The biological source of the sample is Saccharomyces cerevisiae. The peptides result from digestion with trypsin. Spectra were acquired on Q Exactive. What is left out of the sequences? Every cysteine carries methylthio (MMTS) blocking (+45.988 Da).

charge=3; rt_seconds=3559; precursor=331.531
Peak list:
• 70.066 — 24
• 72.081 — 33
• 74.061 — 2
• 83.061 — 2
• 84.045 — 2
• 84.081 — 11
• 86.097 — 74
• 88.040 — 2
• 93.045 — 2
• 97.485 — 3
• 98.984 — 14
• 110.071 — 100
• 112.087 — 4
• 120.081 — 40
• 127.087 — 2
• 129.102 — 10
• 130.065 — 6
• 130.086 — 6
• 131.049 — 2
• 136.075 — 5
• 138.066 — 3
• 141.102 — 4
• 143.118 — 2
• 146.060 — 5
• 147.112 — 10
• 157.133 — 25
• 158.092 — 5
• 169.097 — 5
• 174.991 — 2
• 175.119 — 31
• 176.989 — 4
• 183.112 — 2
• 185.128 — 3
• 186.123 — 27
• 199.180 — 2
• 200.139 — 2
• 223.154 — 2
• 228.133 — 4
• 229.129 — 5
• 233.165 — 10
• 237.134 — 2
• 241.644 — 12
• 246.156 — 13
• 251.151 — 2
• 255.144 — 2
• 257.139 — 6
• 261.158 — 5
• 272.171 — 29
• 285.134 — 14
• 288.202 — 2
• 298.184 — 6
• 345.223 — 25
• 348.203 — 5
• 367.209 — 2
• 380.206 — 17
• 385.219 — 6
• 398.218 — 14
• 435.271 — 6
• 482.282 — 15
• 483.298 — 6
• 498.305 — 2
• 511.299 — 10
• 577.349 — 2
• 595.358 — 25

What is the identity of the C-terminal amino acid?
R (arginine).

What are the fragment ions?
72.081: V immonium, 86.097: L/I immonium, 110.071: H immonium, 112.087: R-NH3 immonium, 120.081: F immonium, 158.092: y1-NH3, 175.119: y1, 223.154: internal IH-CO, 229.129: y2-NH3, 233.165: internal FL-CO, 237.134: internal HV, 241.644: y4^2+, 246.156: y2, 251.151: internal IH, 257.139: a2, 261.158: internal FL, 285.134: b2, 298.184: y5^2+, 345.223: y3, 380.206: b3-H2O, 398.218: b3, 482.282: y4, 511.299: b4

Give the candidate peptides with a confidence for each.
1. HFLIHVAR - 0.99

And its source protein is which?
Nuclear GTP-binding protein NUG1 (NUG1, P40010), residues 413 to 420.